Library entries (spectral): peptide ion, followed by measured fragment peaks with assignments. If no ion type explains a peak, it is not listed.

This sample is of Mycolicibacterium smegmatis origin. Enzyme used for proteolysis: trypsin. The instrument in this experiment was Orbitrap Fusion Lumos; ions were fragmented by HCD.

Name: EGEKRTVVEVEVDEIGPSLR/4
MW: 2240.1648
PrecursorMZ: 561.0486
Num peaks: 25
173.127 7 int TV-CO
175.118 6 y1
201.122 7 int TV
229.118 5 int VE
236.646 15 y4^2
245.075 14 int DE
265.157 11 y5^2
344.144 5 int EVD
375.233 14 y3
441.246 4 b8-H2O^2
472.286 53 y4
529.307 100 y5
564.304 9 b10^2
619.820 10 b11-H2O^2
628.825 37 b11^2
642.391 14 y6
678.356 8 b12^2
726.866 12 b13-H2O^2
727.368 12 b13-H2O^2 iso1
735.872 50 b13^2
800.394 39 b14^2
899.492 6 b8
1028.538 6 b9
1127.598 6 b10
1256.640 6 b11
Estimated confidence: very high

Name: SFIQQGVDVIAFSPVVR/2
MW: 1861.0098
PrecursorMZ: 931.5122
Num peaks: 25
175.118 19 y1
207.112 49 a2
235.106 55 b2
242.149 38 int IQ
257.124 23 int QQ
285.154 7 int QGV
348.191 23 b3
370.206 8 int IQQ
400.182 13 int QGVD
413.214 8 int QQGV
470.306 50 y4
476.250 11 b4
557.338 72 y5
704.406 43 y6
748.912 18 y14-H2O^2
749.415 22 y14-H2O^2 iso1
775.443 100 y7
857.414 8 b8-H2O
888.527 96 y8
987.593 56 y9
1102.620 93 y10
1201.689 23 y11
1258.710 89 y12
1369.743 23 y13-NH3
1386.771 26 y13
Estimated confidence: very high

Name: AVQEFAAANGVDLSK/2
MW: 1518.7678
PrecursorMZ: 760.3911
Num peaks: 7
147.112 41 y1
171.112 37 b2
234.142 58 y2
299.170 56 b3
803.421 100 y8
874.464 92 y9
945.493 87 y10
Estimated confidence: very high

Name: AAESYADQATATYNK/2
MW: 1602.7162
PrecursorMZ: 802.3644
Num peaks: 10
136.075 13 imm. Y
143.081 37 b2
217.081 18 int ES
261.154 23 y2
424.220 46 y3
596.303 43 y5
697.349 45 y6
768.386 35 y7
1011.474 44 y9
1082.504 100 y10
Estimated confidence: very high